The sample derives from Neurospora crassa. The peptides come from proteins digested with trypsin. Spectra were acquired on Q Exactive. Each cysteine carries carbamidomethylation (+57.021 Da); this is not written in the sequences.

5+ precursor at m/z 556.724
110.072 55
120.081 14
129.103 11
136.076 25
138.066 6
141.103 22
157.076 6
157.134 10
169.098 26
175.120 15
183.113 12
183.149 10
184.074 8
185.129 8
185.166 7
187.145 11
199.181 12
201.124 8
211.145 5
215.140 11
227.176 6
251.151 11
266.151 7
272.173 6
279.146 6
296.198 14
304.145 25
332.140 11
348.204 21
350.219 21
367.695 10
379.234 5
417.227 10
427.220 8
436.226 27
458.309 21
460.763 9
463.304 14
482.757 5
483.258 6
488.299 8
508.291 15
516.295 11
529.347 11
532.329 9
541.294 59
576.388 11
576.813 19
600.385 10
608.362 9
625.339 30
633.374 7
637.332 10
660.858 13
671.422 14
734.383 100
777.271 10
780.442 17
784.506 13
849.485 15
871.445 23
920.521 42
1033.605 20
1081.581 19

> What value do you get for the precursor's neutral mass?
Mass (neutral) 2778.584 Da, computed as (m/z − 1.00728) × 5.

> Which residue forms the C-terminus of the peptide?
Arginine [R].

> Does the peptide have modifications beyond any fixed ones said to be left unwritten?
The answer is no.

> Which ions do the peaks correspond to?
734.383 y6
541.294 y9^2+
110.072 immonium H
920.521 b9
625.339 y11^2+
436.226 y7^2+
169.098 AP internal
871.445 y7
141.103 AP-CO internal
348.204 PLH internal
350.219 b3
1033.605 b10
576.813 y10^2+
1081.581 y9
508.291 y4
175.120 y1
849.485 b8
120.081 immonium F
463.304 b4
660.858 y12^2+
199.181 LL-CO internal
183.113 LS-H2O internal
215.140 TL internal
251.151 HL internal
187.145 TL-CO internal
516.295 y14^3+
576.388 b5
157.134 AL-CO internal
417.227 y11^3+
367.695 y6^2+
637.332 y5
183.149 PL-CO internal
608.362 b12-H2O^2+
460.763 b9^2+
427.220 y7-H2O^2+
201.124 LS internal
185.129 AL internal
185.166 a2
266.151 PAP internal
227.176 LL internal
211.145 PL internal
379.234 PAPL internal

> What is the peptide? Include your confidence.
LVHLLSADALVTLIAPAPLHPEVSFR [very high]

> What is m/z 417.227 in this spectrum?
The m/z 417.227 peak is y11^3+, meaning the last 11 residues (PAPLHPEVSFR), charge 3+.